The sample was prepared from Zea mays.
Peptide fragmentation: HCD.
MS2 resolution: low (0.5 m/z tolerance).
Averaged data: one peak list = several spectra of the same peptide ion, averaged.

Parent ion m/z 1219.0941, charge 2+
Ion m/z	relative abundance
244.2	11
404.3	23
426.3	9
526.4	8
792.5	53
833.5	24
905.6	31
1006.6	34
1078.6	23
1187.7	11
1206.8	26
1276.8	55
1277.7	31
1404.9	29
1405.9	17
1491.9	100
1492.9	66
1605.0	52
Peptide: STGQMDNVISQAQATLGSLMTQR, 0.90
Matched intensity: 87% | Bond coverage: 8 of 22
Marked peaks:
404.3  y3
792.5  y7
833.5  b8
905.6  y8
1006.6  y9
1187.7  y11-H2O
1276.8  y12
1277.7  y12 isotope
1404.9  y13
1405.9  y13 isotope
1491.9  y14
1492.9  y14 isotope
1605.0  y15